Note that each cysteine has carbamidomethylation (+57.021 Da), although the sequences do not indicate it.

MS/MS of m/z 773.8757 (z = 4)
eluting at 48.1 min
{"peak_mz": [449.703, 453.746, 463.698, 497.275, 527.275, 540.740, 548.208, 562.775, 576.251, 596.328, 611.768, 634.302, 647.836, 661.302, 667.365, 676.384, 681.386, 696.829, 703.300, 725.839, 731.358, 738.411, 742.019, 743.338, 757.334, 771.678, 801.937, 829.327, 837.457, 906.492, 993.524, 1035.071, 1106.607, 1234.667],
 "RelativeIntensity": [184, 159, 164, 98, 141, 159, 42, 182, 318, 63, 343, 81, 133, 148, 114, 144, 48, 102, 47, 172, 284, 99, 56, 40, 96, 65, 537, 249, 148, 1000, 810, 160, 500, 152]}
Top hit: RS(ph)PPGAGGS(ph)PPGAAVAPSALQLSPAAAAAAAHR, probability 0.90
Modified residues: phosphorylation on S2 and phosphorylation on S9; Molecular formula: C126H208N42O45P2; Matched intensity: 76%; Bond coverage: 11 of 32; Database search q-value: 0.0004; Protein match: Iroquois-class homeodomain protein IRX-3 (IRX3, P78415); Residues: 364-396; Protein's organism: Homo sapiens; Measured neutral mass: 3091.474 Da
Peak annotations:
* 453.75 = y10^2
* 463.70 = b10-H3PO4^2
* 497.28 = int(PSALQ)
* 540.74 = b12-H3PO4^2
* 576.25 = b13-H3PO4^2
* 596.33 = y6
* 611.77 = b14-H3PO4^2
* 661.30 = b15-H3PO4^2
* 667.37 = y7
* 696.83 = b16-H3PO4^2
* 703.30 = b7
* 738.41 = y8
* 801.94 = y17^2
* 829.33 = b9-H3PO4
* 837.46 = y18^2
* 906.49 = y10
* 993.52 = y11
* 1035.07 = y23^2
* 1106.61 = y12
* 1234.67 = y13

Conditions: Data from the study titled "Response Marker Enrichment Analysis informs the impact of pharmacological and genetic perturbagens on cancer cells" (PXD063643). Species sampled: Homo sapiens. The sample: strain: MV4-11; material: acute myeloid leukaemia cell line cells; health: acute myeloid leukaemia; extract: phosphopeptide enrichment (TiO2). Digestion was done with trypsin. Acquired on Q Exactive.